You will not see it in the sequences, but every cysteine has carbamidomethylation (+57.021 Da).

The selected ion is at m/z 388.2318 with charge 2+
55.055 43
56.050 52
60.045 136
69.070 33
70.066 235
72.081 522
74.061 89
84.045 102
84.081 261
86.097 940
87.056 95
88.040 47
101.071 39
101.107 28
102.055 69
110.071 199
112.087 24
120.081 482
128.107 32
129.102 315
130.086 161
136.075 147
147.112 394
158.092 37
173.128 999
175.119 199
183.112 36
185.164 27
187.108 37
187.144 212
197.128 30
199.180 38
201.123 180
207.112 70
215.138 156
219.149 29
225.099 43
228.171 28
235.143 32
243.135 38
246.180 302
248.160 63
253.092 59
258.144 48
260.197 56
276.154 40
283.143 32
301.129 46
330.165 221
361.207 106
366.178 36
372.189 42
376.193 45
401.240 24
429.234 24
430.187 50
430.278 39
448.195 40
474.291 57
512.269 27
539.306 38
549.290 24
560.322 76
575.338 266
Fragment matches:
* 60.045 = a1
* 72.081 = Imm-V
* 74.061 = Imm-T
* 84.081 = Imm-K-17
* 86.097 = Imm-L/I
* 88.040 = Imm-D
* 101.107 = Imm-K
* 129.102 = y1-18
* 130.086 = y1-17
* 147.112 = y1
* 173.128 = a2
* 183.112 = b2-18
* 187.144 = int(LT-28)
* 197.128 = int(LT-18)
* 201.123 = b2
* 215.138 = int(LT)
* 228.171 = y2-18
* 246.180 = y2
* 330.165 = int(TLD)
* 361.207 = y3
* 429.234 = int(TLDV)
* 474.291 = y4
* 512.269 = b5-18
* 575.338 = y5
Putative peptide: SLTLDVK
Probability: 98%
Also possible: nothing close
Modifications: none
Monoisotopic mass: 774.4487 Da
Error: +0.4 ppm
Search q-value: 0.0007
Taxon: Mus musculus
Neutral mass: 774.449 Da
Residues whose order the peaks leave open: S1-L2

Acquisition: Organism: Mus musculus. The study asks how loss of the adaptor protein GRB2 in microglia affects brain development and cerebrospinal fluid homeostasis. Whole brains from control (Grb2 fl/fl) mice and hydrocephalic mice with microglia-specific Grb2 deletion (Cx3cr1-Cre Grb2 fl/fl) were compared by label-free proteomics. Sample conditions: material: whole brain; genotype: wild type (Grb2 fl/fl control). The protease here was trypsin. Setup: Q Exactive Plus, HCD.